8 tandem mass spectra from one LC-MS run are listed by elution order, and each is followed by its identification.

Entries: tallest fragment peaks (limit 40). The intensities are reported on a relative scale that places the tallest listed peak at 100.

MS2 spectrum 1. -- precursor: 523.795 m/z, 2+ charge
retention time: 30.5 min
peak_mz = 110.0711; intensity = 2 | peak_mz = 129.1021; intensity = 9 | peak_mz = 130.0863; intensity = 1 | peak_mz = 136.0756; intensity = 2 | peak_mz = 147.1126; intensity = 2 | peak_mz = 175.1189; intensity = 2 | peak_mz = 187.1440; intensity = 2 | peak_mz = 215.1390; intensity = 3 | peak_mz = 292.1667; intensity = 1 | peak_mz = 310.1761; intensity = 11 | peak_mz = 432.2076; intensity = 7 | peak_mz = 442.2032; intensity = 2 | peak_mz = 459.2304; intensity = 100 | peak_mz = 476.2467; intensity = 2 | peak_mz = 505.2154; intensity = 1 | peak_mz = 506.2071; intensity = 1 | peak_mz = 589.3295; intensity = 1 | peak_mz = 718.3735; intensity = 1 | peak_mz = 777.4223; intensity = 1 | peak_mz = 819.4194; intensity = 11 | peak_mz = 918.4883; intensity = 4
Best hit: KVTELSGGQK
Probability correct: 0.90
PTMs: none
Theoretical neutral mass: 1045.5768 Da
Annotation:
peak_mz = 110.0711; intensity = 2; annotation = none | peak_mz = 129.1021; intensity = 9; annotation = y1-H2O | peak_mz = 130.0863; intensity = 1; annotation = y1-NH3 | peak_mz = 136.0756; intensity = 2; annotation = none | peak_mz = 147.1126; intensity = 2; annotation = y1 | peak_mz = 175.1189; intensity = 2; annotation = none | peak_mz = 187.1440; intensity = 2; annotation = none | peak_mz = 215.1390; intensity = 3; annotation = none | peak_mz = 292.1667; intensity = 1; annotation = none | peak_mz = 310.1761; intensity = 11; annotation = none | peak_mz = 432.2076; intensity = 7; annotation = none | peak_mz = 442.2032; intensity = 2; annotation = none | peak_mz = 459.2304; intensity = 100; annotation = none | peak_mz = 476.2467; intensity = 2; annotation = y5 | peak_mz = 505.2154; intensity = 1; annotation = none | peak_mz = 506.2071; intensity = 1; annotation = none | peak_mz = 589.3295; intensity = 1; annotation = y6 | peak_mz = 718.3735; intensity = 1; annotation = y7 | peak_mz = 777.4223; intensity = 1; annotation = none | peak_mz = 819.4194; intensity = 11; annotation = y8 | peak_mz = 918.4883; intensity = 4; annotation = y9

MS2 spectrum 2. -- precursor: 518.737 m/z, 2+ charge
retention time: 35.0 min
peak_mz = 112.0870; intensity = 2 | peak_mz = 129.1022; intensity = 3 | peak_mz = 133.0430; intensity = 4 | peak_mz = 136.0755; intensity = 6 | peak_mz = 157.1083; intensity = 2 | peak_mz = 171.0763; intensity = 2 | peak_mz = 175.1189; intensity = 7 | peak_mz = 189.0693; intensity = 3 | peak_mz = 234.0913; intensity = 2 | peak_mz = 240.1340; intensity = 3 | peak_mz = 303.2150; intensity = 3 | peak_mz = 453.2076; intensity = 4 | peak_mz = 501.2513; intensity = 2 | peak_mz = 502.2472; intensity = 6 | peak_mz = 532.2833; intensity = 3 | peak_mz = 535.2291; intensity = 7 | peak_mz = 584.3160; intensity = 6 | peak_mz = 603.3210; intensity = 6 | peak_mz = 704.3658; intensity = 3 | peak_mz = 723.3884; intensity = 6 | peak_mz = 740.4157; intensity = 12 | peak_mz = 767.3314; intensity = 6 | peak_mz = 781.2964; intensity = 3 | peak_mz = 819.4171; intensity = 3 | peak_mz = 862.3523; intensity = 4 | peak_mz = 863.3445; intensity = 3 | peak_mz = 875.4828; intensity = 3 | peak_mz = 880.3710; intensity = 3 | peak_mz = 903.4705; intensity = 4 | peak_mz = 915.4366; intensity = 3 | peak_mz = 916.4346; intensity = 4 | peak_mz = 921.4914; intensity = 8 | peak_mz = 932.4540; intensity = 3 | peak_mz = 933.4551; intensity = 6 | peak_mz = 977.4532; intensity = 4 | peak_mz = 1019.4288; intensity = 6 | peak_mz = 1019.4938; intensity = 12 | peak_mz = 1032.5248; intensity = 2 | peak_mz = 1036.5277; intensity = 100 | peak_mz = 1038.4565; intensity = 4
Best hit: RVMDMNDR
Probability correct: 0.90
PTMs: none
Theoretical neutral mass: 1035.4590 Da
Annotation:
peak_mz = 112.0870; intensity = 2; annotation = immonium R-NH3 | peak_mz = 129.1022; intensity = 3; annotation = none | peak_mz = 133.0430; intensity = 4; annotation = none | peak_mz = 136.0755; intensity = 6; annotation = none | peak_mz = 157.1083; intensity = 2; annotation = y1-H2O | peak_mz = 171.0763; intensity = 2; annotation = none | peak_mz = 175.1189; intensity = 7; annotation = y1 | peak_mz = 189.0693; intensity = 3; annotation = none | peak_mz = 234.0913; intensity = 2; annotation = none | peak_mz = 240.1340; intensity = 3; annotation = none | peak_mz = 303.2150; intensity = 3; annotation = none | peak_mz = 453.2076; intensity = 4; annotation = none | peak_mz = 501.2513; intensity = 2; annotation = none | peak_mz = 502.2472; intensity = 6; annotation = b4 | peak_mz = 532.2833; intensity = 3; annotation = none | peak_mz = 535.2291; intensity = 7; annotation = y4 | peak_mz = 584.3160; intensity = 6; annotation = none | peak_mz = 603.3210; intensity = 6; annotation = none | peak_mz = 704.3658; intensity = 3; annotation = none | peak_mz = 723.3884; intensity = 6; annotation = none | peak_mz = 740.4157; intensity = 12; annotation = none | peak_mz = 767.3314; intensity = 6; annotation = none | peak_mz = 781.2964; intensity = 3; annotation = y6 | peak_mz = 819.4171; intensity = 3; annotation = none | peak_mz = 862.3523; intensity = 4; annotation = b7 | peak_mz = 863.3445; intensity = 3; annotation = y7-NH3 | peak_mz = 875.4828; intensity = 3; annotation = none | peak_mz = 880.3710; intensity = 3; annotation = y7 | peak_mz = 903.4705; intensity = 4; annotation = none | peak_mz = 915.4366; intensity = 3; annotation = none | peak_mz = 916.4346; intensity = 4; annotation = none | peak_mz = 921.4914; intensity = 8; annotation = none | peak_mz = 932.4540; intensity = 3; annotation = none | peak_mz = 933.4551; intensity = 6; annotation = none | peak_mz = 977.4532; intensity = 4; annotation = none | peak_mz = 1019.4288; intensity = 6; annotation = none | peak_mz = 1019.4938; intensity = 12; annotation = none | peak_mz = 1032.5248; intensity = 2; annotation = none | peak_mz = 1036.5277; intensity = 100; annotation = none | peak_mz = 1038.4565; intensity = 4; annotation = none

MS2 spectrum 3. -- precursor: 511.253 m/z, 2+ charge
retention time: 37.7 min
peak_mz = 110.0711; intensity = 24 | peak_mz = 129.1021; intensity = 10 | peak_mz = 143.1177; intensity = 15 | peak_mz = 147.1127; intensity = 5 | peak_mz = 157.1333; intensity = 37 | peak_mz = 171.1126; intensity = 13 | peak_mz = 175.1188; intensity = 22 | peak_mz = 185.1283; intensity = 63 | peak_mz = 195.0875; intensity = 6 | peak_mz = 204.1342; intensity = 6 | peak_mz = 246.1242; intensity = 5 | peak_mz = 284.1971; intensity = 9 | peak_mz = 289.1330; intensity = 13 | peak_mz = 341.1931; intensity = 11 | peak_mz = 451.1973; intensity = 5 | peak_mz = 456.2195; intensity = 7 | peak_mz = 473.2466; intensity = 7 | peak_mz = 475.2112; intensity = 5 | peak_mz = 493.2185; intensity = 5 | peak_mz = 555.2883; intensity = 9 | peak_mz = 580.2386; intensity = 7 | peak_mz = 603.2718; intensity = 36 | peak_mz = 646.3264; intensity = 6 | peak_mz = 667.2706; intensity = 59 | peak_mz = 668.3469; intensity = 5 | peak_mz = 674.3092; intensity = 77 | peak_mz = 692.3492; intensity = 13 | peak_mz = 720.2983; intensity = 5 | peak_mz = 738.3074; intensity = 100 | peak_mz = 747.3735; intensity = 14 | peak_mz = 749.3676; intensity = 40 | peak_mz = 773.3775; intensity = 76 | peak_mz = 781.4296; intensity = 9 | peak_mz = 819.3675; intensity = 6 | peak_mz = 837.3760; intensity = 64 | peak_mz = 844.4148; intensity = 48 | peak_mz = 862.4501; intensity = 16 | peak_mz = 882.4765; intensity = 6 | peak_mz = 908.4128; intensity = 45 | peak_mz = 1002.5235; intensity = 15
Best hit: IAVASEM[Oxidation]ER
Probability correct: 0.99
PTMs: oxidation on M7
Theoretical neutral mass: 1020.4910 Da
Annotation:
peak_mz = 110.0711; intensity = 24; annotation = none | peak_mz = 129.1021; intensity = 10; annotation = none | peak_mz = 143.1177; intensity = 15; annotation = int. AV-CO | peak_mz = 147.1127; intensity = 5; annotation = none | peak_mz = 157.1333; intensity = 37; annotation = a2 | peak_mz = 171.1126; intensity = 13; annotation = int. AV | peak_mz = 175.1188; intensity = 22; annotation = y1 | peak_mz = 185.1283; intensity = 63; annotation = b2 | peak_mz = 195.0875; intensity = 6; annotation = none | peak_mz = 204.1342; intensity = 6; annotation = none | peak_mz = 246.1242; intensity = 5; annotation = none | peak_mz = 284.1971; intensity = 9; annotation = b3 | peak_mz = 289.1330; intensity = 13; annotation = none | peak_mz = 341.1931; intensity = 11; annotation = none | peak_mz = 451.1973; intensity = 5; annotation = y3 | peak_mz = 456.2195; intensity = 7; annotation = none | peak_mz = 473.2466; intensity = 7; annotation = none | peak_mz = 475.2112; intensity = 5; annotation = none | peak_mz = 493.2185; intensity = 5; annotation = none | peak_mz = 555.2883; intensity = 9; annotation = none | peak_mz = 580.2386; intensity = 7; annotation = y4 | peak_mz = 603.2718; intensity = 36; annotation = y5-CH4SO | peak_mz = 646.3264; intensity = 6; annotation = none | peak_mz = 667.2706; intensity = 59; annotation = y5 | peak_mz = 668.3469; intensity = 5; annotation = none | peak_mz = 674.3092; intensity = 77; annotation = y6-CH4SO | peak_mz = 692.3492; intensity = 13; annotation = none | peak_mz = 720.2983; intensity = 5; annotation = y6-H2O | peak_mz = 738.3074; intensity = 100; annotation = y6 | peak_mz = 747.3735; intensity = 14; annotation = none | peak_mz = 749.3676; intensity = 40; annotation = none | peak_mz = 773.3775; intensity = 76; annotation = y7-CH4SO | peak_mz = 781.4296; intensity = 9; annotation = none | peak_mz = 819.3675; intensity = 6; annotation = y7-H2O | peak_mz = 837.3760; intensity = 64; annotation = y7 | peak_mz = 844.4148; intensity = 48; annotation = y8-CH4SO | peak_mz = 862.4501; intensity = 16; annotation = none | peak_mz = 882.4765; intensity = 6; annotation = none | peak_mz = 908.4128; intensity = 45; annotation = y8 | peak_mz = 1002.5235; intensity = 15; annotation = none

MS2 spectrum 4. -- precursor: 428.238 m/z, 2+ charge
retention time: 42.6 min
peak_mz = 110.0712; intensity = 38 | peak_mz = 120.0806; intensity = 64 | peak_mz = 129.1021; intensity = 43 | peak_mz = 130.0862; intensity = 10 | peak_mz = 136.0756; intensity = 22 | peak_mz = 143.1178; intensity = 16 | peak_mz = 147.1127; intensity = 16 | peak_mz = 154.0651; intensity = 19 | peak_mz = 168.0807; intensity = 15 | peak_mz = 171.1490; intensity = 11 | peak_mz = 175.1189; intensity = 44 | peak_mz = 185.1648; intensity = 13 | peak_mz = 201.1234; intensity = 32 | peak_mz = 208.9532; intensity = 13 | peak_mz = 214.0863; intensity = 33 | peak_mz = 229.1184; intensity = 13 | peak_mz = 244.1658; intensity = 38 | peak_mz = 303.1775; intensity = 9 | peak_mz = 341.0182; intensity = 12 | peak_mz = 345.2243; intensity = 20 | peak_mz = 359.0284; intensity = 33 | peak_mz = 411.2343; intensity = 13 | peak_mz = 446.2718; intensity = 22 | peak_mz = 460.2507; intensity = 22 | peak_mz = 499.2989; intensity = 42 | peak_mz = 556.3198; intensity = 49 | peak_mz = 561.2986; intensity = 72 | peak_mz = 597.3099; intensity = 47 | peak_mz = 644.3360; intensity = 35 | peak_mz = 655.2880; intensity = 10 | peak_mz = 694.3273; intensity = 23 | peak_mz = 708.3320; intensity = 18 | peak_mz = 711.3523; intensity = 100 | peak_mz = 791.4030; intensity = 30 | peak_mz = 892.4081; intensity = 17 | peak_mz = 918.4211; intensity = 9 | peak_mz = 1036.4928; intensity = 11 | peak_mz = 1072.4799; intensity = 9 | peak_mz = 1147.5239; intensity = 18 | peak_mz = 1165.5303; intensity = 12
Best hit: EGLGPVQR
Probability correct: 0.90
PTMs: none
Theoretical neutral mass: 854.4610 Da
Annotation:
peak_mz = 110.0712; intensity = 38; annotation = none | peak_mz = 120.0806; intensity = 64; annotation = none | peak_mz = 129.1021; intensity = 43; annotation = none | peak_mz = 130.0862; intensity = 10; annotation = none | peak_mz = 136.0756; intensity = 22; annotation = none | peak_mz = 143.1178; intensity = 16; annotation = none | peak_mz = 147.1127; intensity = 16; annotation = none | peak_mz = 154.0651; intensity = 19; annotation = none | peak_mz = 168.0807; intensity = 15; annotation = none | peak_mz = 171.1490; intensity = 11; annotation = none | peak_mz = 175.1189; intensity = 44; annotation = y1 | peak_mz = 185.1648; intensity = 13; annotation = none | peak_mz = 201.1234; intensity = 32; annotation = none | peak_mz = 208.9532; intensity = 13; annotation = none | peak_mz = 214.0863; intensity = 33; annotation = none | peak_mz = 229.1184; intensity = 13; annotation = none | peak_mz = 244.1658; intensity = 38; annotation = none | peak_mz = 303.1775; intensity = 9; annotation = y2 | peak_mz = 341.0182; intensity = 12; annotation = none | peak_mz = 345.2243; intensity = 20; annotation = none | peak_mz = 359.0284; intensity = 33; annotation = none | peak_mz = 411.2343; intensity = 13; annotation = none | peak_mz = 446.2718; intensity = 22; annotation = none | peak_mz = 460.2507; intensity = 22; annotation = none | peak_mz = 499.2989; intensity = 42; annotation = y4 | peak_mz = 556.3198; intensity = 49; annotation = y5 | peak_mz = 561.2986; intensity = 72; annotation = none | peak_mz = 597.3099; intensity = 47; annotation = none | peak_mz = 644.3360; intensity = 35; annotation = none | peak_mz = 655.2880; intensity = 10; annotation = none | peak_mz = 694.3273; intensity = 23; annotation = none | peak_mz = 708.3320; intensity = 18; annotation = none | peak_mz = 711.3523; intensity = 100; annotation = none | peak_mz = 791.4030; intensity = 30; annotation = none | peak_mz = 892.4081; intensity = 17; annotation = none | peak_mz = 918.4211; intensity = 9; annotation = none | peak_mz = 1036.4928; intensity = 11; annotation = none | peak_mz = 1072.4799; intensity = 9; annotation = none | peak_mz = 1147.5239; intensity = 18; annotation = none | peak_mz = 1165.5303; intensity = 12; annotation = none

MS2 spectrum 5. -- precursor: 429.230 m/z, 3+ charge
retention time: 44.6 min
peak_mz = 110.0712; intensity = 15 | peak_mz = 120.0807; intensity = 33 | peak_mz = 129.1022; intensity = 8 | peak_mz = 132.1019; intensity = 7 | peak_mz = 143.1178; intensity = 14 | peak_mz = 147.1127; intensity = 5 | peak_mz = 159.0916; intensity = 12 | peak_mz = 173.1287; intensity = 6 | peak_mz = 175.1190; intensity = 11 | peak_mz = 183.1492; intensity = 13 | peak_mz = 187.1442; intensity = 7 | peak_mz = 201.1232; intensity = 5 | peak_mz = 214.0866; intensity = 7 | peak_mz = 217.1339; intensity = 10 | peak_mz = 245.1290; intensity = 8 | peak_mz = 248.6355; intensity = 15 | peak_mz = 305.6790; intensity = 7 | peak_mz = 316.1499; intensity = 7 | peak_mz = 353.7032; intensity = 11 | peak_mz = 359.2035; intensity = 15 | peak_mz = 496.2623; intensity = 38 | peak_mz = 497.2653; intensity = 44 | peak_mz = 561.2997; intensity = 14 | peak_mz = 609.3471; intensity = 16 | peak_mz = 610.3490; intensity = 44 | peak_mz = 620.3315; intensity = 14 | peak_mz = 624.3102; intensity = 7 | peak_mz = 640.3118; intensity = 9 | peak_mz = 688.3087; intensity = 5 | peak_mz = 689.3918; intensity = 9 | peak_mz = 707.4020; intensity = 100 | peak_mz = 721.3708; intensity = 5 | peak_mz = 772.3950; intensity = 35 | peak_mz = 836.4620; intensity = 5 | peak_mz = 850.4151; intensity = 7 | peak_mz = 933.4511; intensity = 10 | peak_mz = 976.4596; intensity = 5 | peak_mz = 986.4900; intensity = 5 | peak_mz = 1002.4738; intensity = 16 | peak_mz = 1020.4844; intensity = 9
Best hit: VSLDVPQREDK
Probability correct: 0.90
PTMs: none
Theoretical neutral mass: 1284.6674 Da
Annotation:
peak_mz = 110.0712; intensity = 15; annotation = none | peak_mz = 120.0807; intensity = 33; annotation = none | peak_mz = 129.1022; intensity = 8; annotation = y1-H2O | peak_mz = 132.1019; intensity = 7; annotation = none | peak_mz = 143.1178; intensity = 14; annotation = none | peak_mz = 147.1127; intensity = 5; annotation = y1 | peak_mz = 159.0916; intensity = 12; annotation = none | peak_mz = 173.1287; intensity = 6; annotation = none | peak_mz = 175.1190; intensity = 11; annotation = none | peak_mz = 183.1492; intensity = 13; annotation = none | peak_mz = 187.1442; intensity = 7; annotation = none | peak_mz = 201.1232; intensity = 5; annotation = none | peak_mz = 214.0866; intensity = 7; annotation = none | peak_mz = 217.1339; intensity = 10; annotation = none | peak_mz = 245.1290; intensity = 8; annotation = none | peak_mz = 248.6355; intensity = 15; annotation = none | peak_mz = 305.6790; intensity = 7; annotation = none | peak_mz = 316.1499; intensity = 7; annotation = none | peak_mz = 353.7032; intensity = 11; annotation = none | peak_mz = 359.2035; intensity = 15; annotation = none | peak_mz = 496.2623; intensity = 38; annotation = none | peak_mz = 497.2653; intensity = 44; annotation = none | peak_mz = 561.2997; intensity = 14; annotation = none | peak_mz = 609.3471; intensity = 16; annotation = none | peak_mz = 610.3490; intensity = 44; annotation = none | peak_mz = 620.3315; intensity = 14; annotation = none | peak_mz = 624.3102; intensity = 7; annotation = none | peak_mz = 640.3118; intensity = 9; annotation = none | peak_mz = 688.3087; intensity = 5; annotation = none | peak_mz = 689.3918; intensity = 9; annotation = none | peak_mz = 707.4020; intensity = 100; annotation = none | peak_mz = 721.3708; intensity = 5; annotation = none | peak_mz = 772.3950; intensity = 35; annotation = y6 | peak_mz = 836.4620; intensity = 5; annotation = none | peak_mz = 850.4151; intensity = 7; annotation = none | peak_mz = 933.4511; intensity = 10; annotation = none | peak_mz = 976.4596; intensity = 5; annotation = none | peak_mz = 986.4900; intensity = 5; annotation = y8 | peak_mz = 1002.4738; intensity = 16; annotation = none | peak_mz = 1020.4844; intensity = 9; annotation = none

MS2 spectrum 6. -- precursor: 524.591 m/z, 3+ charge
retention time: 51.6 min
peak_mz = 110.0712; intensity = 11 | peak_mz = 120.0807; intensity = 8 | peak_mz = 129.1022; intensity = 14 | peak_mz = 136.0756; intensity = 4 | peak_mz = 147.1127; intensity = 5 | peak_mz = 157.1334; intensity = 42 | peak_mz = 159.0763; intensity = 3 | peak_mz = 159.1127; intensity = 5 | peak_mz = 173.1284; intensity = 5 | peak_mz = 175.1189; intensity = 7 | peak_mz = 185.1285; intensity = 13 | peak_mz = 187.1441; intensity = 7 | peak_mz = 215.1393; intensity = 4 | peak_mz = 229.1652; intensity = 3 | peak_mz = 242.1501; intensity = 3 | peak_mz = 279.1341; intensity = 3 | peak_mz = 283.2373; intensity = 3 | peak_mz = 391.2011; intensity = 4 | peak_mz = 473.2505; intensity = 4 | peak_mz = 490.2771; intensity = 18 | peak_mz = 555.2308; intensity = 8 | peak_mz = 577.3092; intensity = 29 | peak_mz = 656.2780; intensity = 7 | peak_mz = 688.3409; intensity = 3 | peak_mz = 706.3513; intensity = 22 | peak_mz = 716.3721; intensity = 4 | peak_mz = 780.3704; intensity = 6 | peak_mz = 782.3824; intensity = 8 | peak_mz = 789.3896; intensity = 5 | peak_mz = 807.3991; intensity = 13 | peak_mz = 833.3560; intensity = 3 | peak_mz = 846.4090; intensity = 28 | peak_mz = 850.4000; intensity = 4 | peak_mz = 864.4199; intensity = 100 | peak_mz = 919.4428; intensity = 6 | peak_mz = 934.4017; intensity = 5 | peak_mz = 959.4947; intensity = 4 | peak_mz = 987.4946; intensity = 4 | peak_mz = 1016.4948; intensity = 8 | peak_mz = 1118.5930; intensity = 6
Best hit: AALEGNPHAYEFPR
Probability correct: 0.90
PTMs: none
Theoretical neutral mass: 1570.7528 Da
Annotation:
peak_mz = 110.0712; intensity = 11; annotation = immonium H | peak_mz = 120.0807; intensity = 8; annotation = immonium F | peak_mz = 129.1022; intensity = 14; annotation = none | peak_mz = 136.0756; intensity = 4; annotation = immonium Y | peak_mz = 147.1127; intensity = 5; annotation = none | peak_mz = 157.1334; intensity = 42; annotation = none | peak_mz = 159.0763; intensity = 3; annotation = none | peak_mz = 159.1127; intensity = 5; annotation = none | peak_mz = 173.1284; intensity = 5; annotation = none | peak_mz = 175.1189; intensity = 7; annotation = y1 | peak_mz = 185.1285; intensity = 13; annotation = none | peak_mz = 187.1441; intensity = 7; annotation = none | peak_mz = 215.1393; intensity = 4; annotation = none | peak_mz = 229.1652; intensity = 3; annotation = none | peak_mz = 242.1501; intensity = 3; annotation = none | peak_mz = 279.1341; intensity = 3; annotation = none | peak_mz = 283.2373; intensity = 3; annotation = none | peak_mz = 391.2011; intensity = 4; annotation = none | peak_mz = 473.2505; intensity = 4; annotation = none | peak_mz = 490.2771; intensity = 18; annotation = none | peak_mz = 555.2308; intensity = 8; annotation = none | peak_mz = 577.3092; intensity = 29; annotation = none | peak_mz = 656.2780; intensity = 7; annotation = none | peak_mz = 688.3409; intensity = 3; annotation = none | peak_mz = 706.3513; intensity = 22; annotation = y12-H2O++ | peak_mz = 716.3721; intensity = 4; annotation = none | peak_mz = 780.3704; intensity = 6; annotation = none | peak_mz = 782.3824; intensity = 8; annotation = y6 | peak_mz = 789.3896; intensity = 5; annotation = none | peak_mz = 807.3991; intensity = 13; annotation = none | peak_mz = 833.3560; intensity = 3; annotation = none | peak_mz = 846.4090; intensity = 28; annotation = none | peak_mz = 850.4000; intensity = 4; annotation = none | peak_mz = 864.4199; intensity = 100; annotation = none | peak_mz = 919.4428; intensity = 6; annotation = y7 | peak_mz = 934.4017; intensity = 5; annotation = none | peak_mz = 959.4947; intensity = 4; annotation = none | peak_mz = 987.4946; intensity = 4; annotation = none | peak_mz = 1016.4948; intensity = 8; annotation = y8 | peak_mz = 1118.5930; intensity = 6; annotation = none

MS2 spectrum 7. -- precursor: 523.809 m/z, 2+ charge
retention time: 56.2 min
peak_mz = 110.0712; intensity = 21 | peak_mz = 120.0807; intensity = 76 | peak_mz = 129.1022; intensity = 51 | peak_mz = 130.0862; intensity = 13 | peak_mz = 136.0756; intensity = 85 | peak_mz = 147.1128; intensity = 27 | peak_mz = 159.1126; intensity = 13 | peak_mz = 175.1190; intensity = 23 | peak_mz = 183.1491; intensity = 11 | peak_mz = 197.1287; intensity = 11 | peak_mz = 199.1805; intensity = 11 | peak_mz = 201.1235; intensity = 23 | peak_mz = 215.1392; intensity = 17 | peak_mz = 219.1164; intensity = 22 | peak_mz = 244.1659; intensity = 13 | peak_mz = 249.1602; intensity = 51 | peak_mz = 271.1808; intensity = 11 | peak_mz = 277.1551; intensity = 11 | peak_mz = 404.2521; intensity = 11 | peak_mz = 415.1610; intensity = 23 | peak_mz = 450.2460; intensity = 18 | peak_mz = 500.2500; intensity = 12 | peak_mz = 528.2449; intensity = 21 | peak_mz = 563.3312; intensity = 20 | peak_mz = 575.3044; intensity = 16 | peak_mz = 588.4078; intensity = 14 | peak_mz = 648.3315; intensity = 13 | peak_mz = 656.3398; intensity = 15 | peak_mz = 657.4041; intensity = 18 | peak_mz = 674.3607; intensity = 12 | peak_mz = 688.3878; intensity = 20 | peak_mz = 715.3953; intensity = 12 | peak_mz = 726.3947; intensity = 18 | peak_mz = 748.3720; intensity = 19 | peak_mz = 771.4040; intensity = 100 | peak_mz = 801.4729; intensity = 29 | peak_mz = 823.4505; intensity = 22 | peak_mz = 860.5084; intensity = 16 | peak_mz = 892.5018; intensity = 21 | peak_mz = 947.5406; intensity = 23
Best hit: VSETLISIGK
Probability correct: 0.90
PTMs: none
Theoretical neutral mass: 1045.6019 Da
Annotation:
peak_mz = 110.0712; intensity = 21; annotation = none | peak_mz = 120.0807; intensity = 76; annotation = none | peak_mz = 129.1022; intensity = 51; annotation = y1-H2O | peak_mz = 130.0862; intensity = 13; annotation = y1-NH3 | peak_mz = 136.0756; intensity = 85; annotation = none | peak_mz = 147.1128; intensity = 27; annotation = y1 | peak_mz = 159.1126; intensity = 13; annotation = a2 | peak_mz = 175.1190; intensity = 23; annotation = none | peak_mz = 183.1491; intensity = 11; annotation = none | peak_mz = 197.1287; intensity = 11; annotation = none | peak_mz = 199.1805; intensity = 11; annotation = none | peak_mz = 201.1235; intensity = 23; annotation = none | peak_mz = 215.1392; intensity = 17; annotation = none | peak_mz = 219.1164; intensity = 22; annotation = none | peak_mz = 244.1659; intensity = 13; annotation = none | peak_mz = 249.1602; intensity = 51; annotation = none | peak_mz = 271.1808; intensity = 11; annotation = none | peak_mz = 277.1551; intensity = 11; annotation = none | peak_mz = 404.2521; intensity = 11; annotation = y4 | peak_mz = 415.1610; intensity = 23; annotation = none | peak_mz = 450.2460; intensity = 18; annotation = none | peak_mz = 500.2500; intensity = 12; annotation = none | peak_mz = 528.2449; intensity = 21; annotation = none | peak_mz = 563.3312; intensity = 20; annotation = none | peak_mz = 575.3044; intensity = 16; annotation = none | peak_mz = 588.4078; intensity = 14; annotation = none | peak_mz = 648.3315; intensity = 13; annotation = none | peak_mz = 656.3398; intensity = 15; annotation = none | peak_mz = 657.4041; intensity = 18; annotation = none | peak_mz = 674.3607; intensity = 12; annotation = none | peak_mz = 688.3878; intensity = 20; annotation = none | peak_mz = 715.3953; intensity = 12; annotation = none | peak_mz = 726.3947; intensity = 18; annotation = none | peak_mz = 748.3720; intensity = 19; annotation = none | peak_mz = 771.4040; intensity = 100; annotation = none | peak_mz = 801.4729; intensity = 29; annotation = none | peak_mz = 823.4505; intensity = 22; annotation = none | peak_mz = 860.5084; intensity = 16; annotation = y8 | peak_mz = 892.5018; intensity = 21; annotation = none | peak_mz = 947.5406; intensity = 23; annotation = y9

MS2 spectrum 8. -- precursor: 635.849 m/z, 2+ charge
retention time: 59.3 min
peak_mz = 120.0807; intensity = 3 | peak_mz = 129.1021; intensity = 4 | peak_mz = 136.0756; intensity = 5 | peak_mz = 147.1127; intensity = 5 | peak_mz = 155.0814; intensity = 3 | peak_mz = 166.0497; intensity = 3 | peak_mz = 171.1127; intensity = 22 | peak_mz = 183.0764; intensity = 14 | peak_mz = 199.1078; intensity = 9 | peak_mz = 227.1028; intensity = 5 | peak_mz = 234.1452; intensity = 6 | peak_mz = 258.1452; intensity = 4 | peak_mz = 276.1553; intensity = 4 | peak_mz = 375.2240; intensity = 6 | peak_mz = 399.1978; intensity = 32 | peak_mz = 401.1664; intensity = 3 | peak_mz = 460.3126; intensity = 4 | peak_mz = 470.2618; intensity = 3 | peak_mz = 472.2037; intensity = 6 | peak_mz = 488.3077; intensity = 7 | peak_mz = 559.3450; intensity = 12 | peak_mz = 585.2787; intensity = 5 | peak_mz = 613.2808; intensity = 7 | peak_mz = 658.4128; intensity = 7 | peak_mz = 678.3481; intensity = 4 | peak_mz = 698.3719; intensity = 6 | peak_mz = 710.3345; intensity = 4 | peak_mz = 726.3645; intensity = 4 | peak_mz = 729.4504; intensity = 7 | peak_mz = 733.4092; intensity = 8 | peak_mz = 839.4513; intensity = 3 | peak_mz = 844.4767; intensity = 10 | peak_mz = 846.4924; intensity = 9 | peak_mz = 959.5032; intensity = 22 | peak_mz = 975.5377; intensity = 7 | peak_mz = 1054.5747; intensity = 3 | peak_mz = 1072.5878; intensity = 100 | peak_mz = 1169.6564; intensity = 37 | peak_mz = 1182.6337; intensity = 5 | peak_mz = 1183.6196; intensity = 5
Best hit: TPPELSADILSK
Probability correct: 0.99
PTMs: none
Theoretical neutral mass: 1269.6816 Da
Annotation:
peak_mz = 120.0807; intensity = 3; annotation = none | peak_mz = 129.1021; intensity = 4; annotation = y1-H2O | peak_mz = 136.0756; intensity = 5; annotation = none | peak_mz = 147.1127; intensity = 5; annotation = y1 | peak_mz = 155.0814; intensity = 3; annotation = none | peak_mz = 166.0497; intensity = 3; annotation = none | peak_mz = 171.1127; intensity = 22; annotation = a2 | peak_mz = 183.0764; intensity = 14; annotation = none | peak_mz = 199.1078; intensity = 9; annotation = b2 | peak_mz = 227.1028; intensity = 5; annotation = int. PE | peak_mz = 234.1452; intensity = 6; annotation = y2 | peak_mz = 258.1452; intensity = 4; annotation = none | peak_mz = 276.1553; intensity = 4; annotation = none | peak_mz = 375.2240; intensity = 6; annotation = none | peak_mz = 399.1978; intensity = 32; annotation = none | peak_mz = 401.1664; intensity = 3; annotation = none | peak_mz = 460.3126; intensity = 4; annotation = y4 | peak_mz = 470.2618; intensity = 3; annotation = none | peak_mz = 472.2037; intensity = 6; annotation = none | peak_mz = 488.3077; intensity = 7; annotation = none | peak_mz = 559.3450; intensity = 12; annotation = none | peak_mz = 585.2787; intensity = 5; annotation = none | peak_mz = 613.2808; intensity = 7; annotation = int. PELSAD | peak_mz = 658.4128; intensity = 7; annotation = none | peak_mz = 678.3481; intensity = 4; annotation = b7-H2O | peak_mz = 698.3719; intensity = 6; annotation = none | peak_mz = 710.3345; intensity = 4; annotation = none | peak_mz = 726.3645; intensity = 4; annotation = none | peak_mz = 729.4504; intensity = 7; annotation = none | peak_mz = 733.4092; intensity = 8; annotation = y7 | peak_mz = 839.4513; intensity = 3; annotation = none | peak_mz = 844.4767; intensity = 10; annotation = none | peak_mz = 846.4924; intensity = 9; annotation = y8 | peak_mz = 959.5032; intensity = 22; annotation = none | peak_mz = 975.5377; intensity = 7; annotation = y9 | peak_mz = 1054.5747; intensity = 3; annotation = y10-H2O | peak_mz = 1072.5878; intensity = 100; annotation = y10 | peak_mz = 1169.6564; intensity = 37; annotation = none | peak_mz = 1182.6337; intensity = 5; annotation = none | peak_mz = 1183.6196; intensity = 5; annotation = none

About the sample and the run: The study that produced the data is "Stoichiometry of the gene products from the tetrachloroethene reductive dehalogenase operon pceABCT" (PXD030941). Protease used: trypsin. The experiment used Orbitrap Exploris 480 as its mass spectrometer.